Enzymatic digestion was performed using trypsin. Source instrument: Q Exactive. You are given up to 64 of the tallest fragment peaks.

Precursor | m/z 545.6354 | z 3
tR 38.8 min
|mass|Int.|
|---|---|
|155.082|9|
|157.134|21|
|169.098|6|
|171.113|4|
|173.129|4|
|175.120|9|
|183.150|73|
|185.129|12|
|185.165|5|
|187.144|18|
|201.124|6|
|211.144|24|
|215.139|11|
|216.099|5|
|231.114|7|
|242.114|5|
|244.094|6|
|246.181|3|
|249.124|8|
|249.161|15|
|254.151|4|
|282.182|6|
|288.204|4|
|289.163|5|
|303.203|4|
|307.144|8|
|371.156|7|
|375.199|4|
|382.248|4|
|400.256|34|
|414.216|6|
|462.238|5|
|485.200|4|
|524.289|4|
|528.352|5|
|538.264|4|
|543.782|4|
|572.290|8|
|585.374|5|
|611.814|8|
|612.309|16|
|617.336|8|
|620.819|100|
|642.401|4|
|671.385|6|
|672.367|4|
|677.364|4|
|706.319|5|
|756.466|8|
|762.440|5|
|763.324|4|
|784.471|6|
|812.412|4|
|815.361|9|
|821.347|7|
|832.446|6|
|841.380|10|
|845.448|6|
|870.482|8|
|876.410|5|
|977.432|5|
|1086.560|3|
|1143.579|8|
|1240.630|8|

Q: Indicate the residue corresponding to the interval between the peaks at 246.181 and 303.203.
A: Gap of 57.022 observed, consistent with residue mass 57.021 for glycine (G).

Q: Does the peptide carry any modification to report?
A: Negative.

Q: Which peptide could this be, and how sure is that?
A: LAPLPGSENNNKPGVK
Estimated confidence: confident
Alternative assignments: none found

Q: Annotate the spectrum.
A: {"internal-PG": 155.082, "a2+": 157.134, "internal-AP": 169.098, "internal-PL-CO": 183.150, "b2+": 185.129, "internal-PL": 211.144, "internal-EN-CO": 216.099, "internal-PGS": 242.114, "internal-EN": 244.094, "y2+": 246.181, "internal-PGV": 254.151, "b3+": 282.182, "y3+": 303.203, "internal-PGSE": 371.156, "y4-H2O+": 382.248, "y4+": 400.256, "internal-PGSEN": 485.200, "y5+": 528.352, "y10++": 543.782, "y11++": 572.290, "y12-H2O++": 611.814, "y12-NH3++": 612.309, "y12++": 620.819, "y6+": 642.401, "y13++": 677.364, "y8+": 870.482, "y10+": 1086.560, "y11+": 1143.579, "y12+": 1240.630}

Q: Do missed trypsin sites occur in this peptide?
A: Count: 0.

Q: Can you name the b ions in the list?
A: b2 and b3.